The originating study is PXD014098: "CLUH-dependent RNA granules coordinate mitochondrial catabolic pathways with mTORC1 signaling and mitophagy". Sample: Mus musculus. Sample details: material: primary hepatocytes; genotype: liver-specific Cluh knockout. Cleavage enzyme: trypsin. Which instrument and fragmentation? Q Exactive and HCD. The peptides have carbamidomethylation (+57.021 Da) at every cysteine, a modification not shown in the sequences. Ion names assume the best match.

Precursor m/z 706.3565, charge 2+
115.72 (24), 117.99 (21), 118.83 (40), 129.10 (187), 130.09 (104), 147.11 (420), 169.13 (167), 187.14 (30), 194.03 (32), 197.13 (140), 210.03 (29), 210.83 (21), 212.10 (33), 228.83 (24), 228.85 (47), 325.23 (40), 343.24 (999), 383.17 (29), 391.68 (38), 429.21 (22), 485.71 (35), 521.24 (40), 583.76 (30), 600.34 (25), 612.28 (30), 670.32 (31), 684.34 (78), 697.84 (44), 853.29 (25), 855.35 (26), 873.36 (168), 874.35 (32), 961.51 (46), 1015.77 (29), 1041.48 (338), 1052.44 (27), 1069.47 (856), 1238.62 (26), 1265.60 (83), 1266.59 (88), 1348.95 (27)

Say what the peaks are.
y1 +K: 147.11
y3 +PV: 343.24
b3 +[-17.0265]-QRD: 383.17
b5 +QT: 612.28
b7 +CT: 873.36
b8²⁺ +P: 485.71
b9 +V: 1069.47
b11 +PV: 1265.60
y1-H2O: 129.10
y1-NH3: 130.09
y3-H2O: 325.23
b7-H2O: 855.35
b9-NH3: 1052.44
a9: 1041.48
parent-NH3²⁺: 697.84
int. PV-CO: 169.13
int. PV: 197.13
b11 13C: 1266.59

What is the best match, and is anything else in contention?
[-17.0265]-QRDQTCTPVPVK
Posterior probability: 99%
Lower-ranked matches: none

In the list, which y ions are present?
y1 and y3.